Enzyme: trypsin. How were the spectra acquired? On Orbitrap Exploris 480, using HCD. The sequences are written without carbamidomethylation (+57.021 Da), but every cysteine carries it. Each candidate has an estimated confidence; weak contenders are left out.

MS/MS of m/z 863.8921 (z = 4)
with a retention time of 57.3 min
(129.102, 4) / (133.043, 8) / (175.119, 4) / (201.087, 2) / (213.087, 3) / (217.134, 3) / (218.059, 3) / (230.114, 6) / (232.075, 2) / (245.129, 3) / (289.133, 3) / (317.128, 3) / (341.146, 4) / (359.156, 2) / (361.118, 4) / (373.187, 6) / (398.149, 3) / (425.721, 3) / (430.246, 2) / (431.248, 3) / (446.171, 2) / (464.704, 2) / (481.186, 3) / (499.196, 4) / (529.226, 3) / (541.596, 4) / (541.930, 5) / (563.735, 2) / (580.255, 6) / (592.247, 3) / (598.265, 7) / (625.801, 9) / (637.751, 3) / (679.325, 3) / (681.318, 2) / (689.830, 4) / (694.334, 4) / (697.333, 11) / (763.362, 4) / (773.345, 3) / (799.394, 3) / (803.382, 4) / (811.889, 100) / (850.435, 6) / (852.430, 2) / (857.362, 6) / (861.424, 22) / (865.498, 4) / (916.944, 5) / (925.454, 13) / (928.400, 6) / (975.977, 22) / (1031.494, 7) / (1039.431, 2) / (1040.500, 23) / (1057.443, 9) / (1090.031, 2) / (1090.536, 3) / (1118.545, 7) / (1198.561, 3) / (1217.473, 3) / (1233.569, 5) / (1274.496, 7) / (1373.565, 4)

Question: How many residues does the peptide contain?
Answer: Number of residues: 29.

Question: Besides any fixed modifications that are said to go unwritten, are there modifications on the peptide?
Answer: No reportable modification.

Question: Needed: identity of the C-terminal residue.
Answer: It is arginine (R).

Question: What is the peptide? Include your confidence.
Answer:
1. EMHTVVCAECGVETQVPFQPTSDRPVYCR (very strong)

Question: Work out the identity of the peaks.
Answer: immonium C(cam) 133.04; y_1 175.12; internal-AE 201.09; internal-PF-CO 217.13; internal-CG 218.06; internal-TQ 230.11; internal-CA 232.08; internal-PF 245.13; internal-CGV 317.13; internal-ETQ-H2O 341.15; internal-ETQ 359.16; internal-CAE 361.12; internal-PFQ 373.19; b_3 398.15; y_6++ 425.72; internal-ECGV 446.17; b_8++ 464.70; b_4-H2O 481.19; b_4 499.20; b_9++ 529.23; y_13+++ 541.60; y_13+++ isotope 541.93; b_5-H2O 580.26; b_5 598.27; y_10++ 625.80; b_11++ 637.75; b_6-H2O 679.33; y_11-NH3++ 681.32; y_11++ 689.83; y_5 694.33; b_6 697.33; y_12++ 763.36; y_13-NH3++ 803.38; y_13++ 811.89; y_6 850.44; b_7 857.36; y_14++ 861.42; y_15-NH3++ 916.94; y_15++ 925.45; b_8 928.40; y_16++ 975.98; y_17-H2O++ 1031.49; b_9-H2O 1039.43; y_17++ 1040.50; b_9 1057.44; y_18++ 1090.03; y_18++ isotope 1090.54; y_19++ 1118.55; y_20++ 1198.56; b_10 1217.47; y_10-NH3 1233.57; b_11 1274.50; b_12 1373.57

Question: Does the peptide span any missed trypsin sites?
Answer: No missed sites.